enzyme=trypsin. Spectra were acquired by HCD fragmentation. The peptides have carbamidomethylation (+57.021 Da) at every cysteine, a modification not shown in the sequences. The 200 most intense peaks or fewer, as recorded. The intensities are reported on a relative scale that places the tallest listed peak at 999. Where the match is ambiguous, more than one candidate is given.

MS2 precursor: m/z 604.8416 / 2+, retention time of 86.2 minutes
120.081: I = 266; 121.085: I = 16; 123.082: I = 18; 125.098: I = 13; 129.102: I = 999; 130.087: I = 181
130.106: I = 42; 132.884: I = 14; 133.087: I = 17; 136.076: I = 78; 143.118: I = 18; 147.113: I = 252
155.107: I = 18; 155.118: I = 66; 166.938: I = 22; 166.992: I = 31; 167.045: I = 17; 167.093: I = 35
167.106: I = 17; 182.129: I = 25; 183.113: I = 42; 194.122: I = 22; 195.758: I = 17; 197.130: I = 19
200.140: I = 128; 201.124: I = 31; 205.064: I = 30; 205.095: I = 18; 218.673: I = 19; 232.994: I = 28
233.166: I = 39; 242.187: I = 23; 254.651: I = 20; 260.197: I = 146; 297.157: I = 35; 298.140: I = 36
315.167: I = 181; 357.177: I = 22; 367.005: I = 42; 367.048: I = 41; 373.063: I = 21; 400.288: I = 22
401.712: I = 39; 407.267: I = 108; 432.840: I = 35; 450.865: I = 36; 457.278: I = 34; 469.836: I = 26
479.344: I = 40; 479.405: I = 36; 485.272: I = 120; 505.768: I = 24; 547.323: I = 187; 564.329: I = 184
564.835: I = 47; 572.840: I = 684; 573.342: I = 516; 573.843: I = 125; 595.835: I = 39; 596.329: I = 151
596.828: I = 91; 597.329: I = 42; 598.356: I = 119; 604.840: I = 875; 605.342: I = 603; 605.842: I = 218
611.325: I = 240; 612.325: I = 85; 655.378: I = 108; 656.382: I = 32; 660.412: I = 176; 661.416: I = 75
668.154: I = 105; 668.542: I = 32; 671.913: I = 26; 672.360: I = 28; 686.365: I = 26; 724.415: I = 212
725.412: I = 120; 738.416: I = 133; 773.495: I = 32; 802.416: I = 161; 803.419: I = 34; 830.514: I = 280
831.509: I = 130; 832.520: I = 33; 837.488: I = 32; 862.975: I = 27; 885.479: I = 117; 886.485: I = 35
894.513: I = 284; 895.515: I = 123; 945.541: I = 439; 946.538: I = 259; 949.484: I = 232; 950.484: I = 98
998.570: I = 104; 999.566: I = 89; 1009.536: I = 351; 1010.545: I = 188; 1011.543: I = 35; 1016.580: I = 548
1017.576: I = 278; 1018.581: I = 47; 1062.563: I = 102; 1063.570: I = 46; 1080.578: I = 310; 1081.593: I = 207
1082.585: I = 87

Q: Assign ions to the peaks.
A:
147.113  y1
260.197  y2
407.267  y3
611.325  y5
724.415  y6
837.488  y7
894.513  y8
1009.536  y9
1080.578  y10
200.140  b2
315.167  b3
485.272  b5
598.356  b6
655.378  b7
802.416  b8
401.712  b8^2
949.484  b9
1062.563  b10
129.102  y1-H2O
130.087  y1-NH3
242.187  y2-H2O
547.323  y5-CH4SO
660.412  y6-CH4SO
773.495  y7-CH4SO
830.514  y8-CH4SO
945.541  y9-CH4SO
1016.580  y10-CH4SO
182.129  b2-H2O
183.113  b2-NH3
297.157  b3-H2O
298.140  b3-NH3
738.416  b8-CH4SO
885.479  b9-CH4SO
998.570  b10-CH4SO
457.278  a5
572.840  prec-CH4SO^2
595.835  prec-H2O^2
596.329  prec-NH3^2
604.840  prec^2
205.064  internal-GM[Oxidation]
357.177  internal-ADGL
120.081  imm. F
121.085  imm. F+i
130.106  y1-H2O+i
573.342  prec-CH4SO^2+i
573.843  prec-CH4SO^2+2i
596.828  prec-NH3^2+i
597.329  prec-NH3^2+2i
605.342  prec^2+i
605.842  prec^2+2i
612.325  y5+i
656.382  b7+i
661.416  y6-CH4SO+i
725.412  y6+i
803.419  b8+i
886.485  b9-CH4SO+i
895.515  y8+i
946.538  y9-CH4SO+i
950.484  b9+i
999.566  b10-CH4SO+i
1010.545  y9+i
1011.543  y9+2i
1017.576  y10-CH4SO+i
1018.581  y10-CH4SO+2i
1063.570  b10+i

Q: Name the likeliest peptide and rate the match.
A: KADGLLGM[Oxidation]FLK 99%

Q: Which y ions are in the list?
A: y1, y2, y3, y5, y6, y7, y8, y9 and y10.

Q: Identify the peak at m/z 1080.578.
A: That's y10 at m/z 1080.578, in other words the last 10 residues (ADGLLGMFLK), charge 1+.

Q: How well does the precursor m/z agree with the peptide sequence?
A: Calc. m/z 604.8390, error +4.3 ppm.

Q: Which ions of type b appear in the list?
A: b2, b3, b5, b6, b7, b8, b9 and b10.